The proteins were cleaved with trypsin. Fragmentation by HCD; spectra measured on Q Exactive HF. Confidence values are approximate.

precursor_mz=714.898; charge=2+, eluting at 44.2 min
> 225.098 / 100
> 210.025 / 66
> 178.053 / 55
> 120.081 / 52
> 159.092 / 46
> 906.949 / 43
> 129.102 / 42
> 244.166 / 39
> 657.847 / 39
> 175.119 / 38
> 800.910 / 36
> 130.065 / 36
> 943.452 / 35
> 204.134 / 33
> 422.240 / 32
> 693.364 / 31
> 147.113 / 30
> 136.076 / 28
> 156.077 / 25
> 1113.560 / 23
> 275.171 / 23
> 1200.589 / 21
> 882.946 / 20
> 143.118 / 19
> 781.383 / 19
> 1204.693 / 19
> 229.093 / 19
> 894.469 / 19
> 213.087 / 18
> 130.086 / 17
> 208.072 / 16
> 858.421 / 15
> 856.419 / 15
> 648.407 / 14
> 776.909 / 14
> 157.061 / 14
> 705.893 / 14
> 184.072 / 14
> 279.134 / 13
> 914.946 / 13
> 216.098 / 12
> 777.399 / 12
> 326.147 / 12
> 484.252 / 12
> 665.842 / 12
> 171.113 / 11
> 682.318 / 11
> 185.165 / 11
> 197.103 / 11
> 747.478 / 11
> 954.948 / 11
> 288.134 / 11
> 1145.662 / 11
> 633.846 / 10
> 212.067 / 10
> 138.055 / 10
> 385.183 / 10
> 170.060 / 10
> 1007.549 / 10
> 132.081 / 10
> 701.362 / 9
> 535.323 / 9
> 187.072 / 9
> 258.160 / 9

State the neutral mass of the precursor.
Neutral mass = 2 × (m/z − 1.00728) = 1427.781 Da.

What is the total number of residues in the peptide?
Residues: 13.

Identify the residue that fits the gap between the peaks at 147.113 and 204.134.
Measured gap 57.021 versus residue mass 57.021: a match to glycine (G).

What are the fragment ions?
  147.113 y1 +K
  204.134 y2 +G
  275.171 y3 +A
  422.240 y4 +F
  535.323 y5 +I
  648.407 y6 +L
  747.478 y7 +V
  1204.693 y11
  225.098 b2 +SH
  326.147 b3 +T
  682.318 b6 +DQL
  781.383 b7 +V
  894.469 b8 +L
  1007.549 b9 +I
  129.102 y1-H2O
  130.086 y1-NH3
  197.103 a2
  705.893 precursor-H2O(2+)
  120.081 Imm-F

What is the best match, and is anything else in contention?
SHTDQLVLIFAGK
Estimated confidence: 99%
Other contenders: none close